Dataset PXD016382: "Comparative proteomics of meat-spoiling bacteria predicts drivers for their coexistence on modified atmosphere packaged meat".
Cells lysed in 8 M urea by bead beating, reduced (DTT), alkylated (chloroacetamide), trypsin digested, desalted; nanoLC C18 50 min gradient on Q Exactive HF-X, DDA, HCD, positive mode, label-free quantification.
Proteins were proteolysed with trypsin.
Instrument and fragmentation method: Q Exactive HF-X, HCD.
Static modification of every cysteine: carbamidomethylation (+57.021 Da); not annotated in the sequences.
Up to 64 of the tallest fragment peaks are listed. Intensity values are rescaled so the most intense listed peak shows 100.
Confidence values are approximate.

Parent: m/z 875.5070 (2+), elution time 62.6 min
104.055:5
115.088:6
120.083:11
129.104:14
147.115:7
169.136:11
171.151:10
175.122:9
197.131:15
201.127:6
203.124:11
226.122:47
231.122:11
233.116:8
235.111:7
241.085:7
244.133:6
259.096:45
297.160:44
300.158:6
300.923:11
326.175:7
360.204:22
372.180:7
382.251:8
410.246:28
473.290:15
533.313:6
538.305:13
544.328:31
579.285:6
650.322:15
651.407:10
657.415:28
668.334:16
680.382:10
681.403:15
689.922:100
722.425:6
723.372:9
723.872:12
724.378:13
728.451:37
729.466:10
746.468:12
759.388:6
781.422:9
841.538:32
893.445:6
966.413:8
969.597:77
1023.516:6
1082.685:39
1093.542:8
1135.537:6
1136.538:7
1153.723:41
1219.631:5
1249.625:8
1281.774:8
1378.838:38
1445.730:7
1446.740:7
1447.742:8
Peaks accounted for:
175.12 → y1 +R
360.20 → y3 +NA
473.29 → y4 +I
544.33 → y5 +A
657.42 → y6 +L
728.45 → y7 +A
841.54 → y8 +L
969.60 → y9 +Q
1082.69 → y10 +I
1153.72 → y11 +A
1281.77 → y12 +Q
1378.84 → y13 +P
689.92 → y13^2
746.47 → y14^2 +L
259.10 → b2 +EE
372.18 → b3 +L
668.33 → b6 +PQA
781.42 → b7 +I
681.40 → y13-NH3^2
241.09 → b2-H2O
579.29 → b5-H2O
650.32 → b6-H2O
226.12 → int PQ
297.16 → int PQA
410.25 → int LPQA
538.31 → int PQAIQ
Matches:
1. EELPQAIQLALAINAR	99%
Monoisotopic mass: 1748.9785 Da
Mass error: +12.0 ppm
Explained intensity: 70%
Bond coverage: 13 of 15
Organism: Brochothrix thermosphacta
Observed mass: 1748.999 Da
Stretches of unproven order: N14-A15